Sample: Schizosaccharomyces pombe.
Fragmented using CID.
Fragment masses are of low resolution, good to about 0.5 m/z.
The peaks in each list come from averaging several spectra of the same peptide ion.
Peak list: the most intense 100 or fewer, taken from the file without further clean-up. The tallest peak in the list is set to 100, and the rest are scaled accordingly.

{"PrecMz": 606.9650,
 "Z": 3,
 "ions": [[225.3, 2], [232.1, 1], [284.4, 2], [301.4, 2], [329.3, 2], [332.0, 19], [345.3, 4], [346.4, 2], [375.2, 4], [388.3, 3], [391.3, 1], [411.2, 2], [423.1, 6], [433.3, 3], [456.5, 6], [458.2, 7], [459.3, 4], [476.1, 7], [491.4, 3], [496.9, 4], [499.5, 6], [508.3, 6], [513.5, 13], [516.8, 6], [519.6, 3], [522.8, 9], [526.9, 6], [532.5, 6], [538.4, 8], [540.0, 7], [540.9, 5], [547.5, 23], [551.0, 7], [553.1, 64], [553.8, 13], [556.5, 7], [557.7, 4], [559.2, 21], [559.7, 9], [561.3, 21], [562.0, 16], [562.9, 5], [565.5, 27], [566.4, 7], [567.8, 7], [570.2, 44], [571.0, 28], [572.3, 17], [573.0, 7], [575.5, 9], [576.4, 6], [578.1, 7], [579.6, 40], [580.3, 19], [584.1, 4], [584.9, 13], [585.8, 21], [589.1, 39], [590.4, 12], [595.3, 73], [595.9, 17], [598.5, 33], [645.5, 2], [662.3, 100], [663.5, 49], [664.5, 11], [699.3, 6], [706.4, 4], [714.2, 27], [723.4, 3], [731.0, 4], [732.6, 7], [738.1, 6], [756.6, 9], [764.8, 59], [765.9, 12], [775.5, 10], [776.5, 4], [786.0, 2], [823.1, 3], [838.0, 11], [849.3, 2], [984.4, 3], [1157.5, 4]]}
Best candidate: SGM(ox)TTNGEHLIPNLYR
ID confidence: 0.99
Mods: oxidation on M3; Molecular formula: C77H123N23O26S; Calculated monoisotopic mass: 1817.8730 Da; Explained intensity: 38%; Backbone bonds with an ion: 8 of 15; Species: Schizosaccharomyces pombe; Order not shown by the fragments: S1-G2, T5-E8, H9-L10, N13-Y15
Interpreted peaks: y5 (662.3), y13^2 (764.8), b11-H2O^2 (570.2), b11^2 (579.6), y4 (565.5), y12^2 (714.2), y14^3 (559.2), a6 (580.3), y5^2 (332.0), y8^2 (513.5), y14^2 (838.0), y6 (775.5), b10^2 (522.8), y4 iso1 (566.4), y6 iso1 (776.5), b11 (1157.5), b4-H2O (375.2), b15^2 (823.1), y3-H2O (433.3)